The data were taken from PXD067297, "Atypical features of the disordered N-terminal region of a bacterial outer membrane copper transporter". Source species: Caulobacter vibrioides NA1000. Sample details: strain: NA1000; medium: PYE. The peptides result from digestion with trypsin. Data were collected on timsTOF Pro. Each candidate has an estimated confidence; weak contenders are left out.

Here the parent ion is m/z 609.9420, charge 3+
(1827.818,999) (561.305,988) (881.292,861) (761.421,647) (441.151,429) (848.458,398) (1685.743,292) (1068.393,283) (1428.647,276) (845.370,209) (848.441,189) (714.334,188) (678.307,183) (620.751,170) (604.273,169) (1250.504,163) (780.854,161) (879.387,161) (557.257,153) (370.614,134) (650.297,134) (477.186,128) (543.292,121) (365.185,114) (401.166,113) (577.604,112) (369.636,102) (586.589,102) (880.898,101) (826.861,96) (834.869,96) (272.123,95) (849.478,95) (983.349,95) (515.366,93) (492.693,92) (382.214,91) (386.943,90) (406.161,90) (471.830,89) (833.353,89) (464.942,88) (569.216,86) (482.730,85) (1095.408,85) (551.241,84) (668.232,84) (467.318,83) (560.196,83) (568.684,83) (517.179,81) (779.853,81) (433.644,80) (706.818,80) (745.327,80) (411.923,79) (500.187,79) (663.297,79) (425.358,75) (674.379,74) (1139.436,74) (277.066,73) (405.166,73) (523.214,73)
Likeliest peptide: AAEEAGLADVSSLPVSMK with an iron(III) ion in place of three protons (+52.911 Da); the site is not settled, probability 90%
What each peak is:
(1827.818,999)[unassigned] (561.305,988)[y5] (881.292,861)[b9] (761.421,647)[y7] (441.151,429)[unassigned] (848.458,398)[y8] (1685.743,292)[y16] (1068.393,283)[unassigned] (1428.647,276)[unassigned] (845.370,209)[unassigned] (848.441,189)[unassigned] (714.334,188)[y14++] (678.307,183)[unassigned] (620.751,170)[unassigned] (604.273,169)[parent-NH3+++] (1250.504,163)[unassigned] (780.854,161)[unassigned] (879.387,161)[unassigned] (557.257,153)[unassigned] (370.614,134)[unassigned] (650.297,134)[y12++] (477.186,128)[unassigned] (543.292,121)[y5-H2O] (365.185,114)[y3] (401.166,113)[b4] (577.604,112)[unassigned] (369.636,102)[unassigned] (586.589,102)[unassigned] (880.898,101)[unassigned] (826.861,96)[unassigned] (834.869,96)[y16-NH3++] (272.123,95)[b3] (849.478,95)[unassigned] (983.349,95)[unassigned] (515.366,93)[unassigned] (492.693,92)[unassigned] (382.214,91)[unassigned] (386.943,90)[unassigned] (406.161,90)[unassigned] (471.830,89)[unassigned] (833.353,89)[unassigned] (464.942,88)[unassigned] (569.216,86)[unassigned] (482.730,85)[unassigned] (1095.408,85)[unassigned] (551.241,84)[unassigned] (668.232,84)[unassigned] (467.318,83)[unassigned] (560.196,83)[unassigned] (568.684,83)[unassigned] (517.179,81)[unassigned] (779.853,81)[unassigned] (433.644,80)[unassigned] (706.818,80)[unassigned] (745.327,80)[unassigned] (411.923,79)[unassigned] (500.187,79)[unassigned] (663.297,79)[unassigned] (425.358,75)[unassigned] (674.379,74)[y6] (1139.436,74)[unassigned] (277.066,73)[unassigned] (405.166,73)[unassigned] (523.214,73)[unassigned]